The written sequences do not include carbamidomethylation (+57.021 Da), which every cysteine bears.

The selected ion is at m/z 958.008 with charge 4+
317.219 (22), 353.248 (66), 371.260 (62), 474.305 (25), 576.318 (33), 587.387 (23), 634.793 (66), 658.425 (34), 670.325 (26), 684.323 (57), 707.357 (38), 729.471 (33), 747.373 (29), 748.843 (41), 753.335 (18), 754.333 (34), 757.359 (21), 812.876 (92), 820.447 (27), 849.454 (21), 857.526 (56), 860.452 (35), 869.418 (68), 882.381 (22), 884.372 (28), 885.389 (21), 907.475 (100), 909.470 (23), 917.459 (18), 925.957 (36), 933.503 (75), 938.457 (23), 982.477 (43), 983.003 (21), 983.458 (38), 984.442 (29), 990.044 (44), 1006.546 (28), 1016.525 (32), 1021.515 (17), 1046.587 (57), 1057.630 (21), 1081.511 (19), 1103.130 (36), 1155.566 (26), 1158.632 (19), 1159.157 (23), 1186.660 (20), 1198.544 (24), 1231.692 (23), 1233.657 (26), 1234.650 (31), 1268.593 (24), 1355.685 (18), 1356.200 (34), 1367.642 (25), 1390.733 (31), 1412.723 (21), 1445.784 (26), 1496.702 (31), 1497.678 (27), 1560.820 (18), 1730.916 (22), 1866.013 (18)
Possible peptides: {"TKVDEHDLSENVEQILLPAHGIGVDLVSLMMQLGK": 0.99}
Modified residues: none | Molecular formula: C167H278N44O54S2 | Backbone bonds with an ion: 19 of 34 | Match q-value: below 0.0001 | Protein's organism: Photorhabdus laumondii | Measured neutral mass: 3828.003 Da | Stretches of unproven order: T1-L8, S9-N11, P18-A19, G21-I22, G23-V24, M31-Q32, L33-K35
Labelled peaks:
  317.22 y3
  576.32 y5
  634.79 b11 2+
  684.32 b12 2+
  707.36 y6
  748.84 b13 2+
  812.88 b14 2+
  820.45 y7
  849.45 y16 2+
  869.42 b15 2+
  907.48 y8
  917.46 b16-NH3 2+
  925.96 b16 2+
  933.50 y18 2+
  938.46 b8
  990.04 y19 2+
  1006.55 y9
  1046.59 y20 2+
  1103.13 y21 2+
  1158.63 y22-NH3 2+
  1231.69 y23 2+
  1234.65 y11
  1268.59 b11
  1355.69 b25 2+
  1356.20 b25 2+ M+1
  1367.64 b12
  1390.73 y13
  1496.70 b13
  1560.82 y15
  1866.01 y18

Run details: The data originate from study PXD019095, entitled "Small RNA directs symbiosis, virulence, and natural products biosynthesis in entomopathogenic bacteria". The sample was prepared from Photorhabdus laumondii. enzyme=trypsin. Spectra from Q Exactive.